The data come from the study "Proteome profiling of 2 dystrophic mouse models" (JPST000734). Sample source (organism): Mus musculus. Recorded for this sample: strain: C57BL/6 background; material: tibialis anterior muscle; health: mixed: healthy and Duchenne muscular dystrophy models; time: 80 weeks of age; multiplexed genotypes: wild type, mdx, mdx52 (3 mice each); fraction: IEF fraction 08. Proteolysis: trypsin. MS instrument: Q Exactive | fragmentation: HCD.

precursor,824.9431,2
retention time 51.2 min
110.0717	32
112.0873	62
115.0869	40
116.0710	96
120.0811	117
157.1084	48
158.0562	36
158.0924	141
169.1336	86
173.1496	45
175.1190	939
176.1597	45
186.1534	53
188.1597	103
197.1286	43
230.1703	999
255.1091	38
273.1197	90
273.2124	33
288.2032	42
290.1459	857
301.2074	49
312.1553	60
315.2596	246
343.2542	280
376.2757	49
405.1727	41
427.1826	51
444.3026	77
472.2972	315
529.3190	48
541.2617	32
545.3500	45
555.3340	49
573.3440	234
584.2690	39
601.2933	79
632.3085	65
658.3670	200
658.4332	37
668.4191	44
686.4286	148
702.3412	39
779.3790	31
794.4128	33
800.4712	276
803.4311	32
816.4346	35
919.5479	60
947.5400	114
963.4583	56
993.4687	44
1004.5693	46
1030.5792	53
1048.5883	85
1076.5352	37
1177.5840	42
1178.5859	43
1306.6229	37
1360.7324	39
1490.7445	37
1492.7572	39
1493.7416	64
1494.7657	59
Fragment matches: {"immonium R-NH3": 112.0873, "immonium F": 120.0811, "y1-H2O": 157.1084, "y1-NH3": 158.0924, "int. PV-CO": 169.1336, "y1": 175.1190, "int. PV": 197.1286, "tag ion": 230.1703, "y2-NH3": 273.1197, "y2": 290.1459, "int. PVD": 312.1553, "a1": 315.2596, "b1": 343.2542, "y3": 405.1727, "int. PVDD": 427.1826, "a2": 444.3026, "b2": 472.2972, "a3": 545.3500, "b3-H2O": 555.3340, "b3": 573.3440, "y5-NH3": 584.2690, "y5": 601.2933, "a4": 658.4332, "b4-H2O": 668.4191, "b4": 686.4286, "y6": 702.3412, "b5": 800.4712, "precursor-NH3²⁺": 816.4346, "a6": 919.5479, "b6": 947.5400, "y8": 963.4583, "b7-H2O": 1030.5792, "b7": 1048.5883, "y9": 1076.5352, "y10": 1177.5840, "y10 iso1": 1178.5859, "y11": 1306.6229}
Proposed sequence: (tmt)-IETLNFTPVDDR - 0.99
PTMs: a TMT 6/10/11-plex tag on the N-terminus
Molecular formula: C70[13C]4H118N17[15N]O24
Calculated monoisotopic mass: 1647.8671 Da
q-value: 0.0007
Source protein: Nebulin (Neb, A0A571BF58)
Order not fixed by the main ion series: P8-V9